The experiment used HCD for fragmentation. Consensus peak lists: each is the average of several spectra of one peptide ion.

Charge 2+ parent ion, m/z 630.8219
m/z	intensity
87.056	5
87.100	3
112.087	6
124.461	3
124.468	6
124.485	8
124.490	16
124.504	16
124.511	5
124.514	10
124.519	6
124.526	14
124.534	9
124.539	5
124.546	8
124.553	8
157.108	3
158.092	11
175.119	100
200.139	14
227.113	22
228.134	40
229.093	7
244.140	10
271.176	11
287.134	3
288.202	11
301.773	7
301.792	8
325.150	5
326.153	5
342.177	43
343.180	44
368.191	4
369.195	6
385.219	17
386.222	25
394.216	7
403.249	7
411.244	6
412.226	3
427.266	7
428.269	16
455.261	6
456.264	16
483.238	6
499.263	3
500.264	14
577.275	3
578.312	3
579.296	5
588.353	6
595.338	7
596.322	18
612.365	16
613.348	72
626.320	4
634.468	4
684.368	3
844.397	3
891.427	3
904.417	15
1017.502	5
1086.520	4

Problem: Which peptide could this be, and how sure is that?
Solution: {"SRIPTEC[Carbamidomethyl]IER": "secure"}

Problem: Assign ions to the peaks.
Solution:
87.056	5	?
87.100	3	?
112.087	6	Imm-R-NH3
124.461	3	?
124.468	6	?
124.485	8	?
124.490	16	?
124.504	16	?
124.511	5	?
124.514	10	?
124.519	6	?
124.526	14	?
124.534	9	?
124.539	5	?
124.546	8	?
124.553	8	?
157.108	3	y1-H2O
158.092	11	y1-NH3
175.119	100	y1
200.139	14	?
227.113	22	b2-NH3
228.134	40	?
229.093	7	?
244.140	10	b2
271.176	11	?
287.134	3	y2-NH3
288.202	11	?
301.773	7	?
301.792	8	?
325.150	5	?
326.153	5	?
342.177	43	?
343.180	44	?
368.191	4	?
369.195	6	?
385.219	17	?
386.222	25	?
394.216	7	?
403.249	7	?
411.244	6	?
412.226	3	?
427.266	7	?
428.269	16	?
455.261	6	?
456.264	16	?
483.238	6	?
499.263	3	?
500.264	14	?
577.275	3	y4
578.312	3	?
579.296	5	?
588.353	6	?
595.338	7	?
596.322	18	?
612.365	16	?
613.348	72	?
626.320	4	?
634.468	4	?
684.368	3	b6
844.397	3	b7
891.427	3	?
904.417	15	y7
1017.502	5	y8
1086.520	4	b9

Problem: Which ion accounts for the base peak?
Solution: The peak at m/z 175.119 is y1: the last residue (R), charge 1+.

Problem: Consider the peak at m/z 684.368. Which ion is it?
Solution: The peak at m/z 684.368 is b6: the first 6 residues (SRIPTE), charge 1+.